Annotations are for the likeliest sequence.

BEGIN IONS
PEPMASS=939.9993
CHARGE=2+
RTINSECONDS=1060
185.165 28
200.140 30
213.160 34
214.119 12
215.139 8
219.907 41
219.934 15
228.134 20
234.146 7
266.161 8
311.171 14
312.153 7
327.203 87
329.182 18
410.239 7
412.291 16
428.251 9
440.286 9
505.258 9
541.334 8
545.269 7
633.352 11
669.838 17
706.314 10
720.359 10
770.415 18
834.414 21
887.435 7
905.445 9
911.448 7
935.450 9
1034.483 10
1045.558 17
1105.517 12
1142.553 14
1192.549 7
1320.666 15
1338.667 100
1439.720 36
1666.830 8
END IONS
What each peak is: {"1338.667": "y12", "327.203": "b3", "1439.720": "y13", "213.160": "b2", "200.140": "int(KA)", "185.165": "a2", "228.134": "int(NI)", "329.182": "int(NIT)", "770.415": "y7", "669.838": "y12(2+)", "412.291": "a4", "1320.666": "y12-H2O", "311.171": "int(PVN)", "1142.553": "y10", "214.119": "int(VN)", "633.352": "y6", "706.314": "int(PVNEEH)", "720.359": "y13(2+)", "428.251": "int(VNIT)", "505.258": "y5", "440.286": "b4", "215.139": "int(IT)", "541.334": "b5", "266.161": "int(HK)", "1666.830": "y15", "234.146": "y2"}
Hits:
- IVNITPVNEEHKAEASK: 0.99
Formula: C81H135N23O28 | Monoisotopic mass: 1877.9847 Da | Explained intensity: 76% | Cleavages seen: 9 of 16 | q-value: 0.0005 | Protein's organism: Plasmodium falciparum | Neutral mass: 1877.984 Da

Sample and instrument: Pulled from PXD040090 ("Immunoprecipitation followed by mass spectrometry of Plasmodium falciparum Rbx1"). Organism(s): Plasmodium falciparum 3D7. Interaction partners of the Plasmodium falciparum RING-box protein Rbx1 were identified by Myc-Trap immunoprecipitation from parasites episomally expressing myc-tagged PfRbx1. Wild type D10 parasites processed the same way served as the control, with three experiments each. Conditions of this sample: treatment: Myc-Trap immunoprecipitation; extract: anti-Myc immunoprecipitate eluate. Protease: trypsin. Mass spectrometer Q Exactive HF, fragmentation HCD.